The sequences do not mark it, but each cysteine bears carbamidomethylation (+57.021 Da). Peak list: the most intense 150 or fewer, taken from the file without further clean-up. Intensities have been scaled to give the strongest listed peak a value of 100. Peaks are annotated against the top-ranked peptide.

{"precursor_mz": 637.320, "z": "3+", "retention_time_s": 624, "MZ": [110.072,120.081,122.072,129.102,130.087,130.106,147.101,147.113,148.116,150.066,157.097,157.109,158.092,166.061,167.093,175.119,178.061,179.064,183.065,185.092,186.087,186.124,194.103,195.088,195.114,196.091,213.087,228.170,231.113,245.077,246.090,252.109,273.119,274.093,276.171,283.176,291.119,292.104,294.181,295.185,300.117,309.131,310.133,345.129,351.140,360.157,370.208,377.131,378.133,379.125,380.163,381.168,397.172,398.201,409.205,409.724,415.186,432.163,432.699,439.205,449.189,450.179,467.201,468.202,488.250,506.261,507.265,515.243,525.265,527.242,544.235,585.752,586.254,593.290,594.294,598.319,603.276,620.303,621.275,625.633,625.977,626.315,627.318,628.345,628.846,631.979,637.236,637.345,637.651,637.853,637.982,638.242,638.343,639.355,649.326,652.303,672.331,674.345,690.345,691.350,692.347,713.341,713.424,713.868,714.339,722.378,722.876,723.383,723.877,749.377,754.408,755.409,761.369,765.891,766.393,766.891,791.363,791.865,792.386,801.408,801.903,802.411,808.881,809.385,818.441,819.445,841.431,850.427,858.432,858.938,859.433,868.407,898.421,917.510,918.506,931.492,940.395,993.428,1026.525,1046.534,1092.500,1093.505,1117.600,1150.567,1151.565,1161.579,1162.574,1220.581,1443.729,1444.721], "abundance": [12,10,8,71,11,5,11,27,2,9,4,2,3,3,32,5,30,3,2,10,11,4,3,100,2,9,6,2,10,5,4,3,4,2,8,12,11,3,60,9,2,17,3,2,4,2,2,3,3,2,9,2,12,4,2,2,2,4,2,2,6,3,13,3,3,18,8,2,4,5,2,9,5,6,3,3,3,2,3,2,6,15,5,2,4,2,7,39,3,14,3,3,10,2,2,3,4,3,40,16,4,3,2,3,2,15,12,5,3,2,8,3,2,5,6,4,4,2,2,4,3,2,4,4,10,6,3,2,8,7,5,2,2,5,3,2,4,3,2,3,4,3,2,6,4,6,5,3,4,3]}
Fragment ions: 147.11 y1 | 294.18 y2 | 409.21 y3 | 506.26 y4 | 593.29 y5 | 690.35 y6 | 818.44 y7 | 409.72 y7(2+) | 917.51 y8 | 1161.58 y10 | 1443.73 y13 | 722.38 y13(2+) | 765.89 y14(2+) | 801.41 y15(2+) | 858.43 y16(2+) | 195.09 b2 | 309.13 b3 | 380.16 b4 | 467.20 b5 | 621.28 b7 | 749.38 b8 | 432.70 b9(2+) | 993.43 b10 | 1092.50 b11 | 808.88 b16(2+) | 129.10 y1-18 | 130.09 y1-17 | 276.17 y2-18 | 488.25 y4-18 | 672.33 y6-18 | 713.87 y13-17(2+) | 291.12 b3-18 | 292.10 b3-17 | 449.19 b5-18 | 450.18 b5-17 | 167.09 a2 | 439.21 a5 | 157.10 int SP-28 | 158.09 int NA-28 | 185.09 int SP | 186.09 int NA | 186.12 int GK | 213.09 int PD | 228.17 int VK | 245.08 int DE | 252.11 int HN | 273.12 int NAS | 283.18 int PGK | 300.12 int SPD | 360.16 int PDF | 370.21 int SPGK | 397.17 int PSPD | 398.20 int PGKD | 527.24 int PGKDE | 626.32 int PGKDEV | 110.07 imm H | 120.08 imm F | 130.11 y1-18+i | 148.12 y1+i | 196.09 b2+i | 295.19 y2+i | 310.13 b3+i | 381.17 b4+i | 468.20 b5+i | 507.27 y4+i | 594.29 y5+i | 627.32 int PGKDEV+i | 691.35 y6+i | 722.88 y13(2+)+i | 723.38 y13(2+)+2i | 766.39 y14(2+)+i | 766.89 y14(2+)+2i | 801.90 y15(2+)+i | 802.41 y15(2+)+2i | 809.39 b16(2+)+i | 819.45 y7+i | 858.94 y16(2+)+i | 859.43 y16(2+)+2i | 918.51 y8+i | 1093.51 b11+i | 1162.57 y10+i | 1444.72 y13+i
Assignment: GHNASPGKDEVKPSPDFK 0.99
PTMs: none | Molecular formula: C83H128N24O28 | Calculated mass: 1908.9330 Da | Matched intensity: 71% | Backbone bonds with an ion: 15 of 17 | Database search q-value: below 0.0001 | Precursor neutral mass: 1908.938 Da | Stretches of unproven order: G1-H2, P6-G7

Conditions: The analysed material came from Chlamydomonas reinhardtii. Recorded for this sample: strain: 21gr (CC-1690, mt+); genotype: wild type; material: cilia. Proteins were proteolysed with trypsin. Instrument = Q Exactive HF; fragmentation = HCD.